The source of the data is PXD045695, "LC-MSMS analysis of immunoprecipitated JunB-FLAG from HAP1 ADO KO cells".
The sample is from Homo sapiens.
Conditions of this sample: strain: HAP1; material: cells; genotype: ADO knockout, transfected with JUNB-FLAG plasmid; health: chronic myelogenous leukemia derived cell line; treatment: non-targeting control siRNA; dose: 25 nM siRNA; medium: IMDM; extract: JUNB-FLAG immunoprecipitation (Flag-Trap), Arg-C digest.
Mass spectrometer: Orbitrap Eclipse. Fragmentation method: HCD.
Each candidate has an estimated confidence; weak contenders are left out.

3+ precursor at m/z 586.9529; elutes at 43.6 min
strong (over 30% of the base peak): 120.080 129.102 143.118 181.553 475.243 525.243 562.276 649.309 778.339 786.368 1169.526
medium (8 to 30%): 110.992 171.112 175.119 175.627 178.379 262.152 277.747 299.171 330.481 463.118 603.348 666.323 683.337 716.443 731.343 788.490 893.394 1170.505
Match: GLQYKYLDESSGGWR
Chance of being right: 99%
Next best: none
Chemical formula: C79H115N21O25; Calculated monoisotopic mass: 1757.8373 Da; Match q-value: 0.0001; From protein: Deoxyribonuclease-2-alpha (DNASE2, O00115); Position in protein: 48-62; Observed mass: 1757.837 Da; Residues the ladder does not order: G1-L2, Y4-K5, Y6-D8, G12-W14
Explained peaks: a2 at 143.118, b2 at 171.112, y1 at 175.119, b3 at 299.171, y4 at 475.243, y5 at 562.276, y6 at 649.309, y7 at 778.339, y13-NH3++ at 786.368, y10 at 1169.526